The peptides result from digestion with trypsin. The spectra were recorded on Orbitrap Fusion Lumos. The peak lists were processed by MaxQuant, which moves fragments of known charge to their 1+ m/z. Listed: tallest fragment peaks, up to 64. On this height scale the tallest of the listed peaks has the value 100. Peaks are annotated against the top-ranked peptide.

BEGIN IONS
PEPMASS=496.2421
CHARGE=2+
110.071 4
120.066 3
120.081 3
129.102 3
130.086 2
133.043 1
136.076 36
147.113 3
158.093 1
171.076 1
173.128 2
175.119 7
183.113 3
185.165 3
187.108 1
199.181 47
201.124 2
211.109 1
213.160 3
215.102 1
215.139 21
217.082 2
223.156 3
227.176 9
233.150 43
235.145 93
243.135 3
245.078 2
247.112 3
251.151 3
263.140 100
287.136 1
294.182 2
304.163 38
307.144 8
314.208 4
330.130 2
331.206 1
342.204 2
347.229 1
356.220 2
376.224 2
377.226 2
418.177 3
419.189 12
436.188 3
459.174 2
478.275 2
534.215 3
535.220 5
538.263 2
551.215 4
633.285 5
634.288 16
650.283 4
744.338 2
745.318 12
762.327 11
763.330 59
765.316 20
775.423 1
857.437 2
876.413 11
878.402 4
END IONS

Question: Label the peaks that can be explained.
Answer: y1 +K 147.113 | y2 +C[Carbamidomethyl] 307.144 | y3 +E 436.188 | y4 +D 551.215 | y5 +V 650.283 | y6 +D 765.316 | y7 +I 878.402 | b2 +LI 227.176 | b3 +D 342.204 | y1-H2O 129.102 | y1-NH3 130.086 | y3-H2O 418.177 | a2 199.181 | a3 314.208 | C(cam) immonium 133.043

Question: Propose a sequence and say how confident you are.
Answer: LIDVDEC[Carbamidomethyl]K
P(correct): 99%